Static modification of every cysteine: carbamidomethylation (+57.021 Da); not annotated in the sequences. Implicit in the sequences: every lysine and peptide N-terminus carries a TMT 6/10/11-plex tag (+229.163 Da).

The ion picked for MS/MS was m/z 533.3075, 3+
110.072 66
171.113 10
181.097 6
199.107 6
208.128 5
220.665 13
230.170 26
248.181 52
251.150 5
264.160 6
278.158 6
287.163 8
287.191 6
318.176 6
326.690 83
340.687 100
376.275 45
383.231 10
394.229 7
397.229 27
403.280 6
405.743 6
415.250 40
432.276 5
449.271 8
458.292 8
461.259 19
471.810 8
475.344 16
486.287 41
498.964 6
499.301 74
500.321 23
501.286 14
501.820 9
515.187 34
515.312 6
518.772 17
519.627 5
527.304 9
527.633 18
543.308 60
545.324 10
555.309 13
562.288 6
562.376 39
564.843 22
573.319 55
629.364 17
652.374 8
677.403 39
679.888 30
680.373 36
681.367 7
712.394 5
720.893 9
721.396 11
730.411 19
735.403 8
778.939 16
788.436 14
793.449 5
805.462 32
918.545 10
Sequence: GQQHLQDSVK
Est. probability: 99%
Formula: C63[13C]8H118N18[15N]2O21
Calculated monoisotopic mass: 1596.8989 Da
Backbone bonds with an ion: 9 of 9
Stretches of unproven order: none
Peak identities: y(1) at 376.275; y(2) at 475.344; y(3) at 562.376; y(4) at 677.403; y(5) at 805.462; y(6) at 918.545; b(1) at 287.191; b(2) at 415.250; b(3) at 543.308; b(4) at 680.373; b(4)++ at 340.687; b(5) at 793.449; b(5)++ at 397.229; b(6)++ at 461.259; b(7)++ at 518.772; b(8)++ at 562.288; y(5)-NH3 at 788.436; y(5)-H2O++ at 394.229; a(3) at 515.312; a(4) at 652.374; precursor-H2O+++ at 527.304; precursor-NH3+++ at 527.633; internal HL at 251.150; imm. H at 110.072; tag ion at 230.170

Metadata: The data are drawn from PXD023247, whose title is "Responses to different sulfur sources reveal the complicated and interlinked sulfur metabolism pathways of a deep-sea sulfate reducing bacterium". The sample under study is from Oceanidesulfovibrio marinus. Sample conditions: run type: fraction series; strain: CS1; material: cells. Protease: trypsin. The mass spectrometer used was Q Exactive Plus, with HCD as the fragmentation method.